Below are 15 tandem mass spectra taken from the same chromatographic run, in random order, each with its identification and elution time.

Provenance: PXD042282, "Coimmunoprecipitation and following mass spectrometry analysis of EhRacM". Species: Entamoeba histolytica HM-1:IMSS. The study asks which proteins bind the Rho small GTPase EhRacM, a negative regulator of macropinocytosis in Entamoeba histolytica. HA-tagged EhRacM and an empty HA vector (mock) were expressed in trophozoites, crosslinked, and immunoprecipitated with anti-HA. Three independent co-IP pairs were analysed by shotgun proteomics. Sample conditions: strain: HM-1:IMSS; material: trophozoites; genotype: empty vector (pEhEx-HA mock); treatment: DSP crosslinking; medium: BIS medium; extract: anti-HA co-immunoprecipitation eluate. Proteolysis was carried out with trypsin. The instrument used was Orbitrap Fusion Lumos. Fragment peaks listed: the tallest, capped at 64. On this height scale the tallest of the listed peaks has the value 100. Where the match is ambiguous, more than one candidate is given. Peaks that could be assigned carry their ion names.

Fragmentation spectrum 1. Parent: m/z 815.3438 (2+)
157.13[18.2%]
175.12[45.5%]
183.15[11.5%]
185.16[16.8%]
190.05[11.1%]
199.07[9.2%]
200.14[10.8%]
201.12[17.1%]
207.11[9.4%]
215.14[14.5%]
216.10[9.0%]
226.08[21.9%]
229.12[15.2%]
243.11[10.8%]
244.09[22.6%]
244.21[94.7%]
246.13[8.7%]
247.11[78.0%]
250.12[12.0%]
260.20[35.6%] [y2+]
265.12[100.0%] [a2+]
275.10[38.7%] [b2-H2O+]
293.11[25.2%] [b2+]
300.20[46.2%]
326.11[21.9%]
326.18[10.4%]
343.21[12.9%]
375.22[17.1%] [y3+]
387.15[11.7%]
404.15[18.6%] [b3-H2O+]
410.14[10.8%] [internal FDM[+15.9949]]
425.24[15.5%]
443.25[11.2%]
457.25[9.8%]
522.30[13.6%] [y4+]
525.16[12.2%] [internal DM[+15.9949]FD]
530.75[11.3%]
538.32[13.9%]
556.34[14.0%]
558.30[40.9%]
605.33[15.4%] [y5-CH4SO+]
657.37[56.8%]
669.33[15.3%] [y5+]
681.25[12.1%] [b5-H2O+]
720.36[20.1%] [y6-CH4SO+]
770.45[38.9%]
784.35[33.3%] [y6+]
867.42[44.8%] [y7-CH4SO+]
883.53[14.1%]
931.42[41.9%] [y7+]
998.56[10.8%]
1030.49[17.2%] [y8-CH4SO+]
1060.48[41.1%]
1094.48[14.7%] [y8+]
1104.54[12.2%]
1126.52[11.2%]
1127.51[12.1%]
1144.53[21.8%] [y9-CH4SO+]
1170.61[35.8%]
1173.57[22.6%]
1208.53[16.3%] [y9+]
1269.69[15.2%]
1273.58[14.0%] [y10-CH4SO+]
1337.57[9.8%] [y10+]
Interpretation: EYENYFDM[+15.9949]FDLK (confident)
Looks chimeric with: FTVEHGNFQIVGDDLLVTNPAR [z=3] - 175.12: y1+ | 343.21: y3+ | 457.25: y4+ | 558.30: y5+ | 657.37: y6+ | 770.45: y7+ | 883.53: y8+ | 998.56: y9+ | 1060.48: b9+ | 1170.61: y11+ | 1173.57: b10+ | 1269.69: y12+
Eluted at 74.5 min

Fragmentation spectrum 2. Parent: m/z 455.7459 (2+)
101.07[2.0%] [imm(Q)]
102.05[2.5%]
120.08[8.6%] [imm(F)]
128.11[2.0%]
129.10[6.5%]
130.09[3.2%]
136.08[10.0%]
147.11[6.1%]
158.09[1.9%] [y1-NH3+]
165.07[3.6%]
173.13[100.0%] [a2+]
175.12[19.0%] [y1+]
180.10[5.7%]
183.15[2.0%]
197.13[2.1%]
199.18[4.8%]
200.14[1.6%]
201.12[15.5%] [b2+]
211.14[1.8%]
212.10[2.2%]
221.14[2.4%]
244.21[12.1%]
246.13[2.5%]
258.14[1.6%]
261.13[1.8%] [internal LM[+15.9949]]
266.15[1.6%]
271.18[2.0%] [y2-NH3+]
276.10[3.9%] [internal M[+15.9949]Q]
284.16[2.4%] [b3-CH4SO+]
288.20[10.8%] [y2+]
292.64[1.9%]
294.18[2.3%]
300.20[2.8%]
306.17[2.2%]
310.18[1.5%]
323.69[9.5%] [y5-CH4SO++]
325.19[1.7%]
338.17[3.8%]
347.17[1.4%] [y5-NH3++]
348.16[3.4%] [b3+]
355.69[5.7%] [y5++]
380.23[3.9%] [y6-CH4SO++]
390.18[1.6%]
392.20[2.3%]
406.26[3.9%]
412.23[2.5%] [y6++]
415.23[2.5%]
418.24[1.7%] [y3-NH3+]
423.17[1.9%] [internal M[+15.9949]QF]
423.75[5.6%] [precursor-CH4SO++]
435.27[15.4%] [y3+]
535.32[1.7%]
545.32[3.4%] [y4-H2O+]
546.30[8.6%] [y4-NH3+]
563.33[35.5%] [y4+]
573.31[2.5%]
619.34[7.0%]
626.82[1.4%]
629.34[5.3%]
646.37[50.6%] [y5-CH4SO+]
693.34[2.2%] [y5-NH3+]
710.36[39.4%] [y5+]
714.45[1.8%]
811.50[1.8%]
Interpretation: SLM[+15.9949]QFLR (confident)
Eluted at 55.8 min

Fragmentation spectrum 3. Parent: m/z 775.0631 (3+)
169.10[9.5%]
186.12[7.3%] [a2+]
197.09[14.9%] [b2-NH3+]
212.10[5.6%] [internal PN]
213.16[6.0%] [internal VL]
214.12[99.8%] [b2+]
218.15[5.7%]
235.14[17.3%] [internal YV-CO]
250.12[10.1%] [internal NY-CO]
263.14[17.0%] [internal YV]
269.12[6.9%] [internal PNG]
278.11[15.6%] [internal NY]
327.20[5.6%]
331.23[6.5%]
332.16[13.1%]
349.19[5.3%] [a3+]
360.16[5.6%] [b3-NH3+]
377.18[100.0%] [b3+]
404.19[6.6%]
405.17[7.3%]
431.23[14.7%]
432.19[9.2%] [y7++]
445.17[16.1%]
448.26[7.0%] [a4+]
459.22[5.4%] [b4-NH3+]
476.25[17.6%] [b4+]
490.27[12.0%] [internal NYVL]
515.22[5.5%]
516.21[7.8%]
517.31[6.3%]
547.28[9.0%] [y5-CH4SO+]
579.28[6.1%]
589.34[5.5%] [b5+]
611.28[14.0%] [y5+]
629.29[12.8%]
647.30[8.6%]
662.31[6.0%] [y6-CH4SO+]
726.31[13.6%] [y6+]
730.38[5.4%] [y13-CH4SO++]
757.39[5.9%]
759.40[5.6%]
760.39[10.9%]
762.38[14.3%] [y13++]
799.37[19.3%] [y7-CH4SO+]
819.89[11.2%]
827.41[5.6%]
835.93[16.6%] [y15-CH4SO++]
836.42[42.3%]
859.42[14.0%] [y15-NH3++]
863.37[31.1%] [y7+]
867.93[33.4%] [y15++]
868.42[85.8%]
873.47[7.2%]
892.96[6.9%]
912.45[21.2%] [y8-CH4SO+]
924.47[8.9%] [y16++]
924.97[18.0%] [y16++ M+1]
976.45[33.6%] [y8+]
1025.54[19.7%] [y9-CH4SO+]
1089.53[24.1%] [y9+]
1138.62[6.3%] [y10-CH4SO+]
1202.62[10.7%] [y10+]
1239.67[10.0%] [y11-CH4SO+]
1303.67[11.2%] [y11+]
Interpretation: VNYVLPNGYTIILHDTM[+15.9949]TSR (confident)
Eluted at 72.7 min

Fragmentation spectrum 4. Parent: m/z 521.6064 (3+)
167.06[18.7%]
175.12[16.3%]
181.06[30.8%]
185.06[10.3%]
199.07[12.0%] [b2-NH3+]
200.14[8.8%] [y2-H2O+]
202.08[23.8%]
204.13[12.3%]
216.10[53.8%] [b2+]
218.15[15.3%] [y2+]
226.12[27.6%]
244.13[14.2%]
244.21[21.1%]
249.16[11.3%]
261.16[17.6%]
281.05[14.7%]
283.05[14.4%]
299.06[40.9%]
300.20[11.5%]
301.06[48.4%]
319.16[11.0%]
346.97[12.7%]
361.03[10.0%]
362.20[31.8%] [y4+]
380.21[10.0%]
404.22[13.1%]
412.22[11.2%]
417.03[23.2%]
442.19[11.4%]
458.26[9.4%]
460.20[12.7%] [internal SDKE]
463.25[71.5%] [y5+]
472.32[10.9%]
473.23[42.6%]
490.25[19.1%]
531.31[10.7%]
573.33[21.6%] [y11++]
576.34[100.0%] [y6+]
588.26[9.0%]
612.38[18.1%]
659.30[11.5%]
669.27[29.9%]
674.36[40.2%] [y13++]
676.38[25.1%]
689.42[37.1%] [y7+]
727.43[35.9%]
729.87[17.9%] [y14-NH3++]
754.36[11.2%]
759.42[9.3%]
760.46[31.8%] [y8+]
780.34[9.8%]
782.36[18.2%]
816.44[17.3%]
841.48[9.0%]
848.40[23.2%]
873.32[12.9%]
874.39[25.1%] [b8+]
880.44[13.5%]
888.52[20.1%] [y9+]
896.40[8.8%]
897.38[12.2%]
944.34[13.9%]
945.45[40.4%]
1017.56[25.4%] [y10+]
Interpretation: SQSDKEQAILTGSAK (confident)
Eluted at 34.7 min

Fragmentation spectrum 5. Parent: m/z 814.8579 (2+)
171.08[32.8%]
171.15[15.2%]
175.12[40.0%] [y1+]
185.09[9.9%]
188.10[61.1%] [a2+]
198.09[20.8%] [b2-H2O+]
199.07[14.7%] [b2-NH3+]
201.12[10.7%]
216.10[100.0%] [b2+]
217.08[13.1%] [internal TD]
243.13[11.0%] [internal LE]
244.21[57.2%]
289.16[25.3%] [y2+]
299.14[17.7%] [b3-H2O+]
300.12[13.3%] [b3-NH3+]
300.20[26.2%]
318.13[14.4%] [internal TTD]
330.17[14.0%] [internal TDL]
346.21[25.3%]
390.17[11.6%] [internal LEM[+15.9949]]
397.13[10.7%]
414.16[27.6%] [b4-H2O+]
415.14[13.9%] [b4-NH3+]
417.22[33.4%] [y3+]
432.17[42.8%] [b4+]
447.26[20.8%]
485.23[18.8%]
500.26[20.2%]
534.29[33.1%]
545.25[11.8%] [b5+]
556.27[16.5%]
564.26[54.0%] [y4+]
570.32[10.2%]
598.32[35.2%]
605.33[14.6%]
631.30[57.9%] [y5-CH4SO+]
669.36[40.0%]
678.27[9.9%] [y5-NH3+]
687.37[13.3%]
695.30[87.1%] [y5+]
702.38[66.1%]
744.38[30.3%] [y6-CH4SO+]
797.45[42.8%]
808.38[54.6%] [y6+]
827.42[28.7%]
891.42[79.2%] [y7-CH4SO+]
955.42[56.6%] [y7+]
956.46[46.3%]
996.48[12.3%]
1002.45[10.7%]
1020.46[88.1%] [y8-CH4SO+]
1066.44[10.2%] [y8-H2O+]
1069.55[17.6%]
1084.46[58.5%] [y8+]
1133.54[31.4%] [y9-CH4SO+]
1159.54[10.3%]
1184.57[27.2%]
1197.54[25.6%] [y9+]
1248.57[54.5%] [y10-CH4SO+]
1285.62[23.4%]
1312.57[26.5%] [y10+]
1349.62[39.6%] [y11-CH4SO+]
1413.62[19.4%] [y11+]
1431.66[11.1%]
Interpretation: NTTDLEM[+15.9949]IMM[+15.9949]QNR (probable)
Eluted at 59.9 min

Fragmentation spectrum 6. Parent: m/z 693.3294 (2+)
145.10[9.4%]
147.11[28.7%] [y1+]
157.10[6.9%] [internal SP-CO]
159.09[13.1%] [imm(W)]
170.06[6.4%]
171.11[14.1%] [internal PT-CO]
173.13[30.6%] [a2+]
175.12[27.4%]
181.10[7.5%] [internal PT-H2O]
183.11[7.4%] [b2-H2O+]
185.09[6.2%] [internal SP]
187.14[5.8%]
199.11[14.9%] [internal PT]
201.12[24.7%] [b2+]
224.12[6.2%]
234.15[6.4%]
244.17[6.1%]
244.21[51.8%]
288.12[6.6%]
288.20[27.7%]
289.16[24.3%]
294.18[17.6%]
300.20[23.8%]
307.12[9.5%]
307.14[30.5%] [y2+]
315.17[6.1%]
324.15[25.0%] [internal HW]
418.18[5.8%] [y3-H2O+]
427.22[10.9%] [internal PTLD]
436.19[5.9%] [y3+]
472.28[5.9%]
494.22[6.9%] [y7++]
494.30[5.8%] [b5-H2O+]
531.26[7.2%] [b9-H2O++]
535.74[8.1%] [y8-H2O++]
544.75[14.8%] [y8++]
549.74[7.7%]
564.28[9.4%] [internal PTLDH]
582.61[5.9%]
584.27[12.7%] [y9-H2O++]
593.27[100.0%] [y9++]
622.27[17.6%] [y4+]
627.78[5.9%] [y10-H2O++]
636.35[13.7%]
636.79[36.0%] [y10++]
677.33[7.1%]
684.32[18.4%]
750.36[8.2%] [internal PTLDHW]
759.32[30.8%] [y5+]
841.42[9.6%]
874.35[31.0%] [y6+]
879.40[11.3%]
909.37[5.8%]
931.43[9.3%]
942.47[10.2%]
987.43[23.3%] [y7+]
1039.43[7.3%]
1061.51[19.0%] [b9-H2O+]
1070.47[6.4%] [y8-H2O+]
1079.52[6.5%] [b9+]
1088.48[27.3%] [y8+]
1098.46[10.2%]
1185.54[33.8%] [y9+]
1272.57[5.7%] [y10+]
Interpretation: ISPTLDHWEC[+57.0215]K (confident)
Eluted at 48.5 min

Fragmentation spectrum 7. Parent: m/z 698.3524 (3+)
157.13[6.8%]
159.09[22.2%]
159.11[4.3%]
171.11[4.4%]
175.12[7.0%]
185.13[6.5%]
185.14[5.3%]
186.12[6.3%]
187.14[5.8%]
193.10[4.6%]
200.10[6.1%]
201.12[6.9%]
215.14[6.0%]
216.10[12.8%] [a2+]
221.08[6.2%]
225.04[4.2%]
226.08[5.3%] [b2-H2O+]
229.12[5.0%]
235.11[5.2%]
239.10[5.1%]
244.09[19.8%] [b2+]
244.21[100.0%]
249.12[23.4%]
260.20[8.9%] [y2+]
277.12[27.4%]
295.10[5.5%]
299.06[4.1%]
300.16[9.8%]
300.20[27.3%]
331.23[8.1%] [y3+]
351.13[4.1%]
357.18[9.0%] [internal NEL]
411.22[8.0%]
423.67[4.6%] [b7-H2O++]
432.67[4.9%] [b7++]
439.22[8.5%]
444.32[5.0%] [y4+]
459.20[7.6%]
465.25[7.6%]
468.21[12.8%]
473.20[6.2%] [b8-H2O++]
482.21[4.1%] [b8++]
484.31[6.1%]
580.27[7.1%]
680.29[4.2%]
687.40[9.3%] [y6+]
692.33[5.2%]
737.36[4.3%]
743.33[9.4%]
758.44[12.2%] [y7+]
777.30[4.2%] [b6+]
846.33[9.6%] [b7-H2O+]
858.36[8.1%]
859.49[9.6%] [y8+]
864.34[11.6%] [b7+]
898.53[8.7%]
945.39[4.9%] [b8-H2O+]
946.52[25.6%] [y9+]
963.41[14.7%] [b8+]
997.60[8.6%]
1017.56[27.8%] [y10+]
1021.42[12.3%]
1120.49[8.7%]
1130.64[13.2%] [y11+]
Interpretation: NEEKEM[+15.9949]SVIASTANELALK (confident)
Eluted at 61.8 min

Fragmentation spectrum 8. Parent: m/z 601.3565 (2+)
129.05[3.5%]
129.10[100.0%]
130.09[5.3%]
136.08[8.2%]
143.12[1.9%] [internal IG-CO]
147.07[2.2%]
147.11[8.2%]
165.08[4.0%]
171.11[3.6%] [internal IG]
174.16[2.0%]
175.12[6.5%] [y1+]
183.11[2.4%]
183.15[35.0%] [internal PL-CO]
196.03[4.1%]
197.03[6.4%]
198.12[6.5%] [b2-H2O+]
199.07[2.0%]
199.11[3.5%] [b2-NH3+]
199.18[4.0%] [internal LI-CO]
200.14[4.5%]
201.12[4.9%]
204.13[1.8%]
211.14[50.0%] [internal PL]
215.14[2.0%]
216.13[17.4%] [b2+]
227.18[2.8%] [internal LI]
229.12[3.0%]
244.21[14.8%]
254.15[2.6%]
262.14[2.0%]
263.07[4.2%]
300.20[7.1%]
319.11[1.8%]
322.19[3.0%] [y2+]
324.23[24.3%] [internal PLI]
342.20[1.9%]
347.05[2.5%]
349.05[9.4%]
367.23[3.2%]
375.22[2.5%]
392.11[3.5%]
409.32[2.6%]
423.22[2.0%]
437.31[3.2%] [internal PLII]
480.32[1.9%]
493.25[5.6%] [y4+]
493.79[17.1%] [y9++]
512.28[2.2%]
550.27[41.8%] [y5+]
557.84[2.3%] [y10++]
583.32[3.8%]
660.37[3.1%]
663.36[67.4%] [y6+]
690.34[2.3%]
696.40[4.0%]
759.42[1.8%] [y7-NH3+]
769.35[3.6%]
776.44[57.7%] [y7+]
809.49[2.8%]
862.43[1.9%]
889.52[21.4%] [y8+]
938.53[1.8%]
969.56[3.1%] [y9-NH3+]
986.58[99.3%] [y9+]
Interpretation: SKPLIIGGNFR (confident)
Eluted at 50.2 min

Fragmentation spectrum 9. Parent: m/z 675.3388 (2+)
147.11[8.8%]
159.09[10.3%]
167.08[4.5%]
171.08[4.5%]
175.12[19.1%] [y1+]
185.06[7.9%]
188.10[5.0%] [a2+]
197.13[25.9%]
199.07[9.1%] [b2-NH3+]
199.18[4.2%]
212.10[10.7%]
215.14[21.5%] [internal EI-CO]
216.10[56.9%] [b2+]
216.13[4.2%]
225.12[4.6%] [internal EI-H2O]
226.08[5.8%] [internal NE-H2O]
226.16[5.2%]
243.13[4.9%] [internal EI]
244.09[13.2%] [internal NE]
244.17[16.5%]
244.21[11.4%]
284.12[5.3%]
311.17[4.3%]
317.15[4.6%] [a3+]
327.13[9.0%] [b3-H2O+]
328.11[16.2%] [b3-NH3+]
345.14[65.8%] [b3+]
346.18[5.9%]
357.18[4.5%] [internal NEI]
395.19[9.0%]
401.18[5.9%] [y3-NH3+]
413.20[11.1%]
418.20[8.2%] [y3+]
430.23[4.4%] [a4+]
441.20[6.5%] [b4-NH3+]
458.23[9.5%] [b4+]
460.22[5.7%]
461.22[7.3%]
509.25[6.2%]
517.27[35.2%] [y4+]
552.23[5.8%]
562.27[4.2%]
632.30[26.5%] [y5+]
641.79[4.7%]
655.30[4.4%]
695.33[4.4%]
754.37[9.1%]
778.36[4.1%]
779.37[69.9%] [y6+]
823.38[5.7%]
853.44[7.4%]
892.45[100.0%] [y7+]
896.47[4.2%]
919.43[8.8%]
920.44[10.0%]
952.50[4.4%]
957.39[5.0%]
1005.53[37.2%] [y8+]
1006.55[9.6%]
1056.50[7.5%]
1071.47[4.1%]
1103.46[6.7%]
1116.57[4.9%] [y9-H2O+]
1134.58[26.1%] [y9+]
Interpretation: TNEILFDVNER (confident)
Looks chimeric with: EGPKENVVVIDM[+15.9949]WYGNR [z=3] - 284.12: b3+ | 346.18: y3+ | 509.25: y4+ | 655.30: b6+ | 695.33: y5+ | 754.37: b7+ | 853.44: b8+ | 952.50: b9+ | 957.39: y7+
Eluted at 62.0 min

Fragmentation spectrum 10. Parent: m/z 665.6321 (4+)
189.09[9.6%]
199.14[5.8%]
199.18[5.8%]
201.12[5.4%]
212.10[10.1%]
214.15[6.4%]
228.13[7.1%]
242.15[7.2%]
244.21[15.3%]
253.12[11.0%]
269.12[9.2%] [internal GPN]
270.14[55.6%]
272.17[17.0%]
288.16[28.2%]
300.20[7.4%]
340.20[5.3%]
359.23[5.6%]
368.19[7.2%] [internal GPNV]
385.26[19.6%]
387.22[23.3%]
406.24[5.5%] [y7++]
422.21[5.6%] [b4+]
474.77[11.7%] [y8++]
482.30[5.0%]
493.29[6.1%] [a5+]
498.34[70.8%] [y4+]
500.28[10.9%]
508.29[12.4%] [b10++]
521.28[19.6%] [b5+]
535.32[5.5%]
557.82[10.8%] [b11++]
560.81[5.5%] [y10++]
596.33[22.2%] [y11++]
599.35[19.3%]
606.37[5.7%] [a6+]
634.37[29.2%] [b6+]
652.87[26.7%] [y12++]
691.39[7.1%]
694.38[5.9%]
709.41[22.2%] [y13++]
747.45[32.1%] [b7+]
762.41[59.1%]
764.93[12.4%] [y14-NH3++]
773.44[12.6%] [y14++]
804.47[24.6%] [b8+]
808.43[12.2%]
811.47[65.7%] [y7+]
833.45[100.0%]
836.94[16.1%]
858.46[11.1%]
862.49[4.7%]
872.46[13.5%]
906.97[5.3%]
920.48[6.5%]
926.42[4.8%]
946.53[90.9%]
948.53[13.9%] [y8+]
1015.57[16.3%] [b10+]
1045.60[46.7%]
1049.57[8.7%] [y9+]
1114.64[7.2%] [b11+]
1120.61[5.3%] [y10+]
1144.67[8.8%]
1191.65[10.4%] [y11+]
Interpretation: IGNHVLIGPNVQLIAATHPTDPLIR (confident)
Eluted at 70.8 min

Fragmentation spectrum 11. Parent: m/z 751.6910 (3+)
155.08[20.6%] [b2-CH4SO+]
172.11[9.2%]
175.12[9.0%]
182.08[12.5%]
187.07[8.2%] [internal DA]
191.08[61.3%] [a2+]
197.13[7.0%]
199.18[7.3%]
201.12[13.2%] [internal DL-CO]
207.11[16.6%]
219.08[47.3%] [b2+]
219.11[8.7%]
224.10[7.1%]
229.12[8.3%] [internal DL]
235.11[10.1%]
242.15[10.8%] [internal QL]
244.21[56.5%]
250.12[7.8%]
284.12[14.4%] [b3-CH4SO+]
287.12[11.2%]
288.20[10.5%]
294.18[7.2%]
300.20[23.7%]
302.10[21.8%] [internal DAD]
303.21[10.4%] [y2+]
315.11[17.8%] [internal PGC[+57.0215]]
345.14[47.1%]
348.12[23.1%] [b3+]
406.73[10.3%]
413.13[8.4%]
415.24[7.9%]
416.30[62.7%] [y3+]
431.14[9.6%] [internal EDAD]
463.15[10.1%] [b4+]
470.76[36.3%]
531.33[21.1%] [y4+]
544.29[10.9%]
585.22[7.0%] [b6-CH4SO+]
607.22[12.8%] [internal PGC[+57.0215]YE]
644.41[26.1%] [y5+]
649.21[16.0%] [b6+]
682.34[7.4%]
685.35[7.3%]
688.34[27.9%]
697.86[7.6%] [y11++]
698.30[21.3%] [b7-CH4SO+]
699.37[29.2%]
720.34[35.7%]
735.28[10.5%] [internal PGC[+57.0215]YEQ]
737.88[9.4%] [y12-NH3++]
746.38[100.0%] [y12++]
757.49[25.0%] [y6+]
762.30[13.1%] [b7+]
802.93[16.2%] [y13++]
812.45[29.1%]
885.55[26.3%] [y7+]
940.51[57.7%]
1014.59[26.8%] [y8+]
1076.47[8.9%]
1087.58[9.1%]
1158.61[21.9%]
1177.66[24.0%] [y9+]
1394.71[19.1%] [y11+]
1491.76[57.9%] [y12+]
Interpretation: M[+15.9949]AEDADLPGC[+57.0215]YEQLLDIRK (confident)
Eluted at 70.0 min

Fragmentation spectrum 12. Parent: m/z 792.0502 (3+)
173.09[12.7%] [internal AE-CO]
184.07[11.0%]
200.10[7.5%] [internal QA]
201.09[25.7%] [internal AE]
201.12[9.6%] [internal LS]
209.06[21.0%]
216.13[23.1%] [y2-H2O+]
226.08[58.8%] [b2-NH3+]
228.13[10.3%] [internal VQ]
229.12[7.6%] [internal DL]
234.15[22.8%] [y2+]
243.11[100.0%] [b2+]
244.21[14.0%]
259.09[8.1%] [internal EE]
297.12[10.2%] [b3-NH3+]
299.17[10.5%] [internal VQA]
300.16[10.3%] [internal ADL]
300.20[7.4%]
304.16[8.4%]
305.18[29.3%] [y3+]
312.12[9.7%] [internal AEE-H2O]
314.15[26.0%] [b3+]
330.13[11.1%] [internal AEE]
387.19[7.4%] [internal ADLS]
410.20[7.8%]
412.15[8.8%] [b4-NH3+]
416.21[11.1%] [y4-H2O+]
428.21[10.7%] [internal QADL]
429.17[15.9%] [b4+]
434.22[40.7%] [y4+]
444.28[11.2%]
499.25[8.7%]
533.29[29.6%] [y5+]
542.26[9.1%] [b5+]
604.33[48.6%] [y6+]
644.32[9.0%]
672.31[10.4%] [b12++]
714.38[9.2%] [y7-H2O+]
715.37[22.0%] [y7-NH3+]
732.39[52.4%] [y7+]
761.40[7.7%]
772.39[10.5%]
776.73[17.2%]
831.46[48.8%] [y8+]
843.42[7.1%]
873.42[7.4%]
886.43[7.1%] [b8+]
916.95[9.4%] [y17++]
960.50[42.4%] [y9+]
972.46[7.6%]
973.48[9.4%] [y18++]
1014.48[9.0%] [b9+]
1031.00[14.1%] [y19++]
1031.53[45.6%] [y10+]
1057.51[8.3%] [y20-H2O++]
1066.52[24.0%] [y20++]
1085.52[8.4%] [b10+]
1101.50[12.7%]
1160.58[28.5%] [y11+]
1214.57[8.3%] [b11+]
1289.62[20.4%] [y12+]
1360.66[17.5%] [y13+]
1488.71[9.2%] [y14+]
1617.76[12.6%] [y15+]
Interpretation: NQADLSKEQAEEAEVQAVEASK (confident)
Eluted at 53.2 min

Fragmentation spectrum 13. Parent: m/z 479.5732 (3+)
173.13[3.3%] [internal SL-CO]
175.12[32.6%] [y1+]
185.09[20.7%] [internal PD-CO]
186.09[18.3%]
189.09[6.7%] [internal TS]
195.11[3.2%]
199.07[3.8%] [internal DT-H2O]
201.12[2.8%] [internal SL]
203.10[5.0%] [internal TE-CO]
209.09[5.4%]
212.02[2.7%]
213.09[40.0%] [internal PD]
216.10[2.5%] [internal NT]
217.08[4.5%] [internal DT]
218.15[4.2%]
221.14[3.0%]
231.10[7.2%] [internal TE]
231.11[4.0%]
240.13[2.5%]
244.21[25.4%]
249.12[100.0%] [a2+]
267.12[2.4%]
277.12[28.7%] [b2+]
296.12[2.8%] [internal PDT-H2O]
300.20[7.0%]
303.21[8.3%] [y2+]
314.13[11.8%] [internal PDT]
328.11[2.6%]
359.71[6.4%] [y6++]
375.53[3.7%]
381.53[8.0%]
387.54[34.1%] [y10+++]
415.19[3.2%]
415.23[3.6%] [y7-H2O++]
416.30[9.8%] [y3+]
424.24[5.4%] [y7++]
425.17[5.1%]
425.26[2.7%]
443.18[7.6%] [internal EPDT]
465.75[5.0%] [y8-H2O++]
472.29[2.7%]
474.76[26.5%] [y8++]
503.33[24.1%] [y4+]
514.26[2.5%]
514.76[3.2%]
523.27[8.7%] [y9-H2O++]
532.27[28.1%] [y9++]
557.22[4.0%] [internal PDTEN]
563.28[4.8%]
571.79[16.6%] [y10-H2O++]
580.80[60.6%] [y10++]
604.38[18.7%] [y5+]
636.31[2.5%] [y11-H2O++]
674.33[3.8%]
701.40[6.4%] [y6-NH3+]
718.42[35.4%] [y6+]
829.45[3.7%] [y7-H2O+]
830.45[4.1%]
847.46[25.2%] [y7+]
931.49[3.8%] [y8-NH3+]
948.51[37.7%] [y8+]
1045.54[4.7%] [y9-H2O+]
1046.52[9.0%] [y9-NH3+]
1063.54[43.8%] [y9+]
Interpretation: FEPDTENTSLKR (confident)
Eluted at 34.5 min

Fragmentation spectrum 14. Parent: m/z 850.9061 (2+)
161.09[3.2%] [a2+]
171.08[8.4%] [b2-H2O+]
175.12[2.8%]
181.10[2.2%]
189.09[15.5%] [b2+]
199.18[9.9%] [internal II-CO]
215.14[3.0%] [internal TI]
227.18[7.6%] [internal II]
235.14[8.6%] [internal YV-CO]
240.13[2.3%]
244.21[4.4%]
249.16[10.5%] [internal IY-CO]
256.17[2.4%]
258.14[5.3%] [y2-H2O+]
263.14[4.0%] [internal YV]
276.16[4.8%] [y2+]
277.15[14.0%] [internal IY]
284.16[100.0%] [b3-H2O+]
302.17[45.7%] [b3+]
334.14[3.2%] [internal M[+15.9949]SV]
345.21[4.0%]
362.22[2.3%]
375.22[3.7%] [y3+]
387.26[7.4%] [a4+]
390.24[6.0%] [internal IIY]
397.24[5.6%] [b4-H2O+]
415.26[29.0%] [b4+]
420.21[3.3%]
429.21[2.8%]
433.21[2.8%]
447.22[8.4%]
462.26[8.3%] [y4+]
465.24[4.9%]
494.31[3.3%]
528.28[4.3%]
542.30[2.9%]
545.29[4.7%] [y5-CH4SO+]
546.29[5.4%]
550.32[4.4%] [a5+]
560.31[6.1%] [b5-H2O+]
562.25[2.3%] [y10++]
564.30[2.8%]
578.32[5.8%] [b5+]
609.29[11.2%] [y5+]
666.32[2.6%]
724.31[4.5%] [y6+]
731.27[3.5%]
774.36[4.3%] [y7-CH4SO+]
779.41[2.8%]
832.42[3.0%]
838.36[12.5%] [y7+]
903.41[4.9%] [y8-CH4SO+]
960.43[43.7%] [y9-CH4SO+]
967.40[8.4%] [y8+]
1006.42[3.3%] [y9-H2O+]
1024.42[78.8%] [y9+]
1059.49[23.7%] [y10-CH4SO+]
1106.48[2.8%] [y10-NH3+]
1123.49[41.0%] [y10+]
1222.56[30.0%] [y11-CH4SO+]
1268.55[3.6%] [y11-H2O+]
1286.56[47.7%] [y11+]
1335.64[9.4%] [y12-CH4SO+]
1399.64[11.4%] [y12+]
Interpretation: STIIYVGENDM[+15.9949]SVEK (confident)
Eluted at 51.4 min

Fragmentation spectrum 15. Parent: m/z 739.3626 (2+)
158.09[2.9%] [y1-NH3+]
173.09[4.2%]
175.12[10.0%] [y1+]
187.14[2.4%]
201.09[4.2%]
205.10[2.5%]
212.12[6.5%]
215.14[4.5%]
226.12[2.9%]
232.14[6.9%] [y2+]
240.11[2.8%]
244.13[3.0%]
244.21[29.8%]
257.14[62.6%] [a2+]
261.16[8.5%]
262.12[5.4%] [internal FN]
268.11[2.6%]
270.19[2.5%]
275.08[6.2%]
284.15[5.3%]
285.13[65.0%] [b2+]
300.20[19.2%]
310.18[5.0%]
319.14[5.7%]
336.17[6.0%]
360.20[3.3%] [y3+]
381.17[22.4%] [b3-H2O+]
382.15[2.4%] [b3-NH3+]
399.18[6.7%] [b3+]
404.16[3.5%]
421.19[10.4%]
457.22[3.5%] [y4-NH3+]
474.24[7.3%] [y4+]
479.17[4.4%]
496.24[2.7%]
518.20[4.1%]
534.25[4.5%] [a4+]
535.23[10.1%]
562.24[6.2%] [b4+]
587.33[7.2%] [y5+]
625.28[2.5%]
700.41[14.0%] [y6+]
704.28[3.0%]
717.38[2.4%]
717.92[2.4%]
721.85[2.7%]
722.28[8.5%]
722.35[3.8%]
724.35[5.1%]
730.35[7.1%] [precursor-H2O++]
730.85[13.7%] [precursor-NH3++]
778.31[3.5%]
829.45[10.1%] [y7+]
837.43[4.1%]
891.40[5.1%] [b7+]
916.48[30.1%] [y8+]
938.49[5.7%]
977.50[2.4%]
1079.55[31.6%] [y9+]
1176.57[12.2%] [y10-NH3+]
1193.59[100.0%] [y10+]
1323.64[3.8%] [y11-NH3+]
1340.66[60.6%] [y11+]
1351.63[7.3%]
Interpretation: HFNYSELLNQGR (confident)
Eluted at 58.4 min